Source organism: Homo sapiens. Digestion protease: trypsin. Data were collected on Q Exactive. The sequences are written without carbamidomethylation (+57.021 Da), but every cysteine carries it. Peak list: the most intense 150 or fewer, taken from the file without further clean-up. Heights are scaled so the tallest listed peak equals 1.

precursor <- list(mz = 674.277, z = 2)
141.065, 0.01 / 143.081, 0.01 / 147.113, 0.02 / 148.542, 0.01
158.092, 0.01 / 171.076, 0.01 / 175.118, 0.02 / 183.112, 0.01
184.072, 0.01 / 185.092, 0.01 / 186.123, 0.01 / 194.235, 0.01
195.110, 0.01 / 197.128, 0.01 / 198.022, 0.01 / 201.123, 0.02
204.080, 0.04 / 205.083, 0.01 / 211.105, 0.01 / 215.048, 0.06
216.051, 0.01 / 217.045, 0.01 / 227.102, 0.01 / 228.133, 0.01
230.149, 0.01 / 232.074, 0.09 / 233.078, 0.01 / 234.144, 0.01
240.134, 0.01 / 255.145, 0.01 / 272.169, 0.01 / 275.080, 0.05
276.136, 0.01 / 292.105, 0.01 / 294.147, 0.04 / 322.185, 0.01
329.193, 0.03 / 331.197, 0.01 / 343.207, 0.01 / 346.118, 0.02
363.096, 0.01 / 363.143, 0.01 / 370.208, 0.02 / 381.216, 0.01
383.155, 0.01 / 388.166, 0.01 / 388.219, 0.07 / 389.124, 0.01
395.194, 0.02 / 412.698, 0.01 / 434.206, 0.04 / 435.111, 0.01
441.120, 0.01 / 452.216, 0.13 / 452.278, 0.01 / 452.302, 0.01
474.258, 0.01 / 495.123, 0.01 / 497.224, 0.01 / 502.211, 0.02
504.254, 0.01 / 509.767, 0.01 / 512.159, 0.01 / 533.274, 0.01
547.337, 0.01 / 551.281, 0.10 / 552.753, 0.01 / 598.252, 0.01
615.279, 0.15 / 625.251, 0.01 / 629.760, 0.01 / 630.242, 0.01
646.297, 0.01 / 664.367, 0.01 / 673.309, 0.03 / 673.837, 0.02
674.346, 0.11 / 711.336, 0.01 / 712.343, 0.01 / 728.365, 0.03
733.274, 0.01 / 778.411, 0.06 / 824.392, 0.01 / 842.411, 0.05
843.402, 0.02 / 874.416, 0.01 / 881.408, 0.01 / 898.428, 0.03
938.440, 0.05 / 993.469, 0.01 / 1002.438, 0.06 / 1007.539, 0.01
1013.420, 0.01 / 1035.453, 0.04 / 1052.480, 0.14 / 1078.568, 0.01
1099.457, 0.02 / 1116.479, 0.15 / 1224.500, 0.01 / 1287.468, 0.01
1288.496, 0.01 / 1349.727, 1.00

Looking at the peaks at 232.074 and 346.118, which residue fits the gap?
Gap 114.044: asparagine (N), residue mass 114.043.

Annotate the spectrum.
- y1, 147.113
- y2, 294.147
- y3, 395.194
- y4, 452.216
- y5, 615.279
- y6, 728.365
- y7, 842.411
- y8, 1002.438
- y9, 1116.479
- b2, 232.074
- b3, 346.118
- b6, 733.274
- y2-CH4SO, 230.149
- y2-H2O, 276.136
- y3-CH4SO, 331.197
- y4-CH4SO, 388.219
- y4-H2O, 434.206
- y5-CH4SO, 551.281
- y5-NH3, 598.252
- y6-CH4SO, 664.367
- y6-NH3, 711.336
- y7-CH4SO, 778.411
- y7-H2O, 824.392
- y7-H2O++, 412.698
- y8-CH4SO, 938.440
- y9-CH4SO, 1052.480
- y9-NH3, 1099.457
- y10-NH3++, 630.242
- a2, 204.080
- int(CNL), 388.166
- int(NCN), 389.124
- int(CNC), 435.111
- a2 isotope, 205.083
- b2 isotope, 233.078

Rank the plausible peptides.
ACNCNLYGTM[+15.9949]K
Est. probability: 99%
Also possible: -

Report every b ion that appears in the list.
b2, b3 and b6.

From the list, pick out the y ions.
y1, y2, y3, y4, y5, y6, y7, y8 and y9.

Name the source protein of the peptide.
Laminin subunit gamma-1 (LAMC1, P11047), residues 883 to 893.

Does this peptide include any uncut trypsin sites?
The peptide contains none.